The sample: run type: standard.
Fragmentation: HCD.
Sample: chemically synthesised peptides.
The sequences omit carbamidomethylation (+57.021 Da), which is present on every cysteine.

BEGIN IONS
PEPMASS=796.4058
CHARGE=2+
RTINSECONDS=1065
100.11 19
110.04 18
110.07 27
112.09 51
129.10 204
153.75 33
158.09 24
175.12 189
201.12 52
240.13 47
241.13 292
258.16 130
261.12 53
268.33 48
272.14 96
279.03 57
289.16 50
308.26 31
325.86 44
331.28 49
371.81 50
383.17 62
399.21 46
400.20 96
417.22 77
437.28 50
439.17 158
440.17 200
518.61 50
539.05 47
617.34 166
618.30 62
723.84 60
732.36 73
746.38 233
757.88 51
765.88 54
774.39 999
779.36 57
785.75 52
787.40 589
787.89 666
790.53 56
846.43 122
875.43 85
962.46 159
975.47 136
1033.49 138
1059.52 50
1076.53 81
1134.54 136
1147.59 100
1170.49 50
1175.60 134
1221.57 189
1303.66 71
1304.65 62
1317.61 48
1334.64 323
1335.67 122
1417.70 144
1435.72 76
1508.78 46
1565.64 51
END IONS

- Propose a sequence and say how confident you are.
  TRLSTASEETVQNR
Est. probability: 99%

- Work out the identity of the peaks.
  immonium R-NH3 (112.09), y1-NH3 (158.09), y1 (175.12), int. LS (201.12), b2-NH3 (241.13), b2 (258.16), y2-NH3 (272.14), y2 (289.16), y3-H2O (399.21), y3-NH3 (400.20), y3 (417.22), y5 (617.34), y6 (746.38), precursor-H2O++ (787.40), precursor-NH3++ (787.89), b8 (846.43), y7 (875.43), y8 (962.46), b9 (975.47), y9 (1033.49), b10 (1076.53), y10 (1134.54), b11 (1175.60), y11 (1221.57), b12 (1303.66), y12 (1334.64), b13 (1417.70)

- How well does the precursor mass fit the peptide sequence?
  Computed m/z 796.4054, giving +0.6 ppm error.

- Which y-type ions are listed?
  y1, y2, y3, y5, y6, y7, y8, y9, y10, y11 and y12.

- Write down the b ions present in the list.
  b2, b8, b9, b10, b11, b12 and b13.

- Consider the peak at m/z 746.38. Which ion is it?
  m/z: 746.38 | Ion: y6 | Description: the last 6 residues (ETVQNR), charge 1+